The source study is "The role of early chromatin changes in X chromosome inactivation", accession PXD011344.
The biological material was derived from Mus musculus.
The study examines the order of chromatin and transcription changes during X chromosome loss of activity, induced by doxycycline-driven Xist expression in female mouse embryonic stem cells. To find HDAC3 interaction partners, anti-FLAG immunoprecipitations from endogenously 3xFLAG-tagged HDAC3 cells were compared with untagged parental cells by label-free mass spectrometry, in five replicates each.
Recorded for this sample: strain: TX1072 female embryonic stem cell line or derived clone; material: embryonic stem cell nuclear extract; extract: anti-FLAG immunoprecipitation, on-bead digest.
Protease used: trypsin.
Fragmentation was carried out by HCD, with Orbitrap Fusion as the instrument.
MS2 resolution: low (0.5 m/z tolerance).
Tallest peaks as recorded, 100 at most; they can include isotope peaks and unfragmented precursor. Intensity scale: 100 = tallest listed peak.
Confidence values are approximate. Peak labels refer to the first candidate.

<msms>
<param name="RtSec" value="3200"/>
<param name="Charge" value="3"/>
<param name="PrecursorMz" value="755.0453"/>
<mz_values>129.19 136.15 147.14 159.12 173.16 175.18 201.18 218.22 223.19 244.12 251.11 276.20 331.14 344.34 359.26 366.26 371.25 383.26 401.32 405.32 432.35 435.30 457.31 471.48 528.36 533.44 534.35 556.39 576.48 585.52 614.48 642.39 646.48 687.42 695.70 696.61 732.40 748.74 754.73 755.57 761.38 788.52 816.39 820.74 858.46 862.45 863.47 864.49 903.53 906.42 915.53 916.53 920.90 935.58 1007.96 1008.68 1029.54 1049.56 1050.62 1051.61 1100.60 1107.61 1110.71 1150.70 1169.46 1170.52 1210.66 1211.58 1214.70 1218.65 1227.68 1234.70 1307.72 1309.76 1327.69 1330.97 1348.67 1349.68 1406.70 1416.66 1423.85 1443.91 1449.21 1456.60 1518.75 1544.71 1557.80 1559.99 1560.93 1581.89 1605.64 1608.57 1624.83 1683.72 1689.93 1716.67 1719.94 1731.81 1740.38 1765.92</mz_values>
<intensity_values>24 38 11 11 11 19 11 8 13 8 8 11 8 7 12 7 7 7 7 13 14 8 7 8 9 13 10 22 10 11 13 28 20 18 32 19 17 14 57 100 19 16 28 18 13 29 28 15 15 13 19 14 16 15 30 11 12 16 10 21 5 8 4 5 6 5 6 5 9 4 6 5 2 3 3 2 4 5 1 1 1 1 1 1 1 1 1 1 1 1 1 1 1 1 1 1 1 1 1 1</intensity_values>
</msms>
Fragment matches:
* 129.19 = a1 or y1-18
* 147.14 = y1
* 201.18 = y2-17
* 218.22 = y2
* 344.34 = b6^2+
* 432.35 = y4
* 457.31 = b4
* 528.36 = a5 or y5-17
* 556.39 = b5
* 687.42 = b6
* 788.52 = y7
* 816.39 = b7
* 915.53 = b8
* 935.58 = y8
* 1029.54 = b9
* 1049.56 = y9
* 1050.62 = y9 M+1
* 1214.70 = b11
* 1234.70 = y11
* 1348.67 = y12
Peptide call: RGDQVMEVNGQNFENITLAK
P(correct): 0.99
Modifications: none
Molecular formula: C95H155N29O33S
Mass error: +3.4 ppm
Explained intensity: 24%
Bonds covered: 12 of 19
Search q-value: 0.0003
Protein: Rap guanine nucleotide exchange factor (GEF) 6 (Rapgef6, Q5NCJ1)
Residues: 574-593
Taxon: Mus musculus
Order not shown by the fragments: R1-Q4, G10-Q11, E14-I16, T17-L18